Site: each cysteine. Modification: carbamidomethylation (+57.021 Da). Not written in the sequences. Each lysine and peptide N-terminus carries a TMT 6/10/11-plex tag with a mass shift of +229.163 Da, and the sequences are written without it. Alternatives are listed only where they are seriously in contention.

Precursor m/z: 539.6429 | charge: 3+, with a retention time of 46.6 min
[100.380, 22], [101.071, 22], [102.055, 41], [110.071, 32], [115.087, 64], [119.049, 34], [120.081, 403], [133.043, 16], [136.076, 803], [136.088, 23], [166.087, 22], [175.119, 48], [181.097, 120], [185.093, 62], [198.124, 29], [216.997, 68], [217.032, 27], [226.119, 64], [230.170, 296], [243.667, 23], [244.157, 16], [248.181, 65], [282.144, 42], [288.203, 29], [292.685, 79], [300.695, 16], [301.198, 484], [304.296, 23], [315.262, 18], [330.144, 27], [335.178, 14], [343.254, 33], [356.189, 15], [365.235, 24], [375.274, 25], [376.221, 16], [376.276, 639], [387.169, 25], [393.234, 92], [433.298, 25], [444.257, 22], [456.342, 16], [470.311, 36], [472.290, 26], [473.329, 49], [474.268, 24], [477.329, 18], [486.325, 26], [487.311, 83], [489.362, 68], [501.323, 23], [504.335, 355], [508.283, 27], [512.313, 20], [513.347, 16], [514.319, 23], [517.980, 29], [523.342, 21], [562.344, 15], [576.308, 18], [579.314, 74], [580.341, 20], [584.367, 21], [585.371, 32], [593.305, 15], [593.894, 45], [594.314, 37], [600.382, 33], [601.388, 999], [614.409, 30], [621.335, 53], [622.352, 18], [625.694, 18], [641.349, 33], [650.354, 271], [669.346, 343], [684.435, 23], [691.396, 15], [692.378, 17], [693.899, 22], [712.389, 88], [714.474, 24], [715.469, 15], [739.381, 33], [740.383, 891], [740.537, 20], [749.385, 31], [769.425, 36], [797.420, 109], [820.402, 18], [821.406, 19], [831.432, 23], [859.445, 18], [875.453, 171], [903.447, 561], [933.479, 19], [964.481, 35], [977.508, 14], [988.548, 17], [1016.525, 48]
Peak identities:
y1	376.276
y2	504.335
y3	601.388
y3^2	301.198
y4	714.474
b1	393.234
b3	669.346
b4	740.383
b5	903.447
b6	1016.525
y2-H2O	486.325
y2-NH3	487.311
y2-NH3^2	244.157
y3-NH3	584.367
y3-NH3^2	292.685
a1	365.235
a2	512.313
a3	641.349
a4	712.389
a5	875.453
int(PQ-CO)	198.124
int(PQ)	226.119
immonium Q	101.071
immonium E	102.055
immonium F	120.081
immonium Y	136.076
intact tag	230.170
Candidate: YFEAYLPQK
Match confidence: secure, 99%
Monoisotopic mass: 1615.9016 Da | Precursor mass error: +3.3 ppm | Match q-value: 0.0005 | Protein: 5-hydroxymethyl-dUMP N-hydrolase (Dnph1, O35820) | Taxon: Rattus norvegicus

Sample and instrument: The sample is from Rattus norvegicus. Cleavage enzyme: trypsin. The spectra come from Q Exactive HF, and fragmentation was by HCD.